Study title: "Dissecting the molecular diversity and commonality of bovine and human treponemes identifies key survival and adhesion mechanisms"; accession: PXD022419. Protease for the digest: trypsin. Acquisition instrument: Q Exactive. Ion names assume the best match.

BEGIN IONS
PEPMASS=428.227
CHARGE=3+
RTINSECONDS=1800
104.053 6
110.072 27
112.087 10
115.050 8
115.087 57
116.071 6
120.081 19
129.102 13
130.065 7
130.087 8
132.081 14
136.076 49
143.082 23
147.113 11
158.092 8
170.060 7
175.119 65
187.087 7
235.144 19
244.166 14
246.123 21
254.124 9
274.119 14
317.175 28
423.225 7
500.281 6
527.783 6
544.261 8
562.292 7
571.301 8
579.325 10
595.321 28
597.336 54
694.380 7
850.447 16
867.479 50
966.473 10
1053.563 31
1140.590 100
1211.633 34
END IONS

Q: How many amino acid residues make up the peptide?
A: Residue count: 11.

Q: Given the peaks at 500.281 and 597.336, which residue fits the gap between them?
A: The interval measures 97.055 and matches proline (P), residue mass 97.053.

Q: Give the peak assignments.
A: 112.087 immonium R-NH3; 115.087 a2; 143.082 b2; 158.092 y1-NH3; 175.119 y1; 246.123 SW-CO internal; 274.119 SW internal; 423.225 PPID internal; 500.281 y4; 544.261 SWNR internal; 562.292 y9-NH3++; 579.325 y5-H2O; 597.336 y5; 850.447 y7-NH3; 867.479 y7; 1053.563 y8; 1140.590 y9; 1211.633 y10

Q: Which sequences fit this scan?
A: AASWNRPPIDR
Conf.: secure, 99%
Close rivals: none close

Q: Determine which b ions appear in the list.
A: b2.

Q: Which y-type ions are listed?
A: y1, y4, y5, y7, y8, y9 and y10.

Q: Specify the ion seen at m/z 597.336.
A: The m/z 597.336 peak is y5, meaning the last 5 residues (PPIDR), charge 1+.